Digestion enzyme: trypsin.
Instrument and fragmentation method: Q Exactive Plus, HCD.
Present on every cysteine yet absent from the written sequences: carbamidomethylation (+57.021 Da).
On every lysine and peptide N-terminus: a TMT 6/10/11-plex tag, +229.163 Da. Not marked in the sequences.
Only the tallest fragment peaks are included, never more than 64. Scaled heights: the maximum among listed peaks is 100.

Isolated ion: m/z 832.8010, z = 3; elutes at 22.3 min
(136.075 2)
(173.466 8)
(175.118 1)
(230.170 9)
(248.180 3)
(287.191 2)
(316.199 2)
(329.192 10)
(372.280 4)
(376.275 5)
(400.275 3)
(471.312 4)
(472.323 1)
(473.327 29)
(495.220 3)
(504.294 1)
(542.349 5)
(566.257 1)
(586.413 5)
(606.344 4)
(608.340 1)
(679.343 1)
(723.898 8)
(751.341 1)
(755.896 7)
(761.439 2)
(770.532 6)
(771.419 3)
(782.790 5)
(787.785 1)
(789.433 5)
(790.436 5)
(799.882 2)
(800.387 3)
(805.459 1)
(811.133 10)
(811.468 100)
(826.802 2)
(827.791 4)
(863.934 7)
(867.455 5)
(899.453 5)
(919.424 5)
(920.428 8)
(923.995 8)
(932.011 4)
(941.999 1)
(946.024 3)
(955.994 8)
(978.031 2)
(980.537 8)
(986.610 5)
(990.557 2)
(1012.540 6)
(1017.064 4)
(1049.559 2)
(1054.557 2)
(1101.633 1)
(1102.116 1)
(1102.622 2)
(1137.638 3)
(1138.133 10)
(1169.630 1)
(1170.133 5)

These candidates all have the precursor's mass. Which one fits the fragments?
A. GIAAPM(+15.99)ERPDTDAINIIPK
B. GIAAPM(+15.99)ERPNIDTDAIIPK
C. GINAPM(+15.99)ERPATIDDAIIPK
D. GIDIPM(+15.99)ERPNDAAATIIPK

B = GIAAPM(+15.99)ERPNIDTDAIIPK. For the b and y ions, the match counts are 11 for A, 16 for B, 10 for C and 8 for D.

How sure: near certain
Matched peaks:
376.275 y1
473.327 y2
586.413 y3
770.532 y5
986.610 y7
1101.633 y8
978.031 y15^2
287.191 b1
400.275 b2
471.312 b3
542.349 b4
755.896 b12^2
863.934 b14^2
899.453 b15^2
955.994 b16^2
1012.540 b17^2
946.024 y15-64^2
1054.557 b8-17
372.280 a2
811.468 p-64^3
826.802 p-18^3
230.170 intact tag